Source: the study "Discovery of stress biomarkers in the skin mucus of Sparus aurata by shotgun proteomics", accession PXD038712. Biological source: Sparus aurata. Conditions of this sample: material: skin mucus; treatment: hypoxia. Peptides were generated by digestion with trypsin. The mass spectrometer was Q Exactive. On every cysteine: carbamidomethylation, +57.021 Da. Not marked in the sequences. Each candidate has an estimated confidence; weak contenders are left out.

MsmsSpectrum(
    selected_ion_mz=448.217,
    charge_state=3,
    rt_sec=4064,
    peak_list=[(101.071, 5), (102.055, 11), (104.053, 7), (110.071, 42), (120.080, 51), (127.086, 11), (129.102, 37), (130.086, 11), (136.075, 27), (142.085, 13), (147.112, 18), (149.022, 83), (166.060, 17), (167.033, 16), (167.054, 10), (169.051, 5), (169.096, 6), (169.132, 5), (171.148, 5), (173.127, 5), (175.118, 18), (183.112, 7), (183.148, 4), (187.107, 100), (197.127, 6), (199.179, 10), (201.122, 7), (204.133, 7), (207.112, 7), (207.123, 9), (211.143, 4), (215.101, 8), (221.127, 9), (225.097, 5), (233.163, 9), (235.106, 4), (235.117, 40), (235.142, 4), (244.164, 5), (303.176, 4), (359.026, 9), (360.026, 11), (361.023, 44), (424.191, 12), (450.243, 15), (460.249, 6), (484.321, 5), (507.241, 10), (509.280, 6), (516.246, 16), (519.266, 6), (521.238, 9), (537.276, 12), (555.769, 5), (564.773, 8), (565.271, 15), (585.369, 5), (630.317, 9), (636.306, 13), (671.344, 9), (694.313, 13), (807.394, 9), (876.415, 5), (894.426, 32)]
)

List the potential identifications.
DVPHSLEDFQR
Reliability: 0.99

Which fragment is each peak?
mz,ion
101.071,imm Q
102.055,imm E
110.071,imm H
120.080,imm F
175.118,y1
187.107,a2
215.101,b2
303.176,y2
450.243,y3
507.241,y8-18^2+
516.246,y8^2+
555.769,y9-18^2+
564.773,y9^2+
565.271,y4
694.313,y5
807.394,y6
876.415,y7-18
894.426,y7

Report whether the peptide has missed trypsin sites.
No.